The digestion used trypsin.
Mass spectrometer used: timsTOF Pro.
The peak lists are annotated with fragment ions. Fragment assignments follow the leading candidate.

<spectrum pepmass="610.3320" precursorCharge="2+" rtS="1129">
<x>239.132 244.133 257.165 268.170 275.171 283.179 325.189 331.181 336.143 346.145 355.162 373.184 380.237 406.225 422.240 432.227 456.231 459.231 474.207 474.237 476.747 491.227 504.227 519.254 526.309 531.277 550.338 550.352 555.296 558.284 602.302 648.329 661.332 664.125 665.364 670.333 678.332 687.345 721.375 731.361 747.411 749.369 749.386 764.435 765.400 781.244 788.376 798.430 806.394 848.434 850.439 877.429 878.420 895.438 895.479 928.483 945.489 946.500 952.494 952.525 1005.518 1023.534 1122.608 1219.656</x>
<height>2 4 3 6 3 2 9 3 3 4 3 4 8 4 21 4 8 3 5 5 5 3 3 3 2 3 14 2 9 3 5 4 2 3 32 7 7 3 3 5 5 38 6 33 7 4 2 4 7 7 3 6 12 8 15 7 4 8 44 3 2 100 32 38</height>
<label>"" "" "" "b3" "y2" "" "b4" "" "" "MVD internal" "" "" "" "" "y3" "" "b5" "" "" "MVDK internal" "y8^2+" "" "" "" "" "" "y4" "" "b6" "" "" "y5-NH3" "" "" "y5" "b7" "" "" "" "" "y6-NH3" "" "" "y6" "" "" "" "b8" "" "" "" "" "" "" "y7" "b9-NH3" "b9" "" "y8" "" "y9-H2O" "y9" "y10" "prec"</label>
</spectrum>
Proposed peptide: PVAGMVDKFQK [near certain, 99%]
Chemical formula: C55H90N14O15S
Cleavages seen: 9 of 10
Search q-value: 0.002
Precursor neutral mass: 1218.649 Da
Termini: one end was not made by the enzyme
Stretches of unproven order: Q10-K11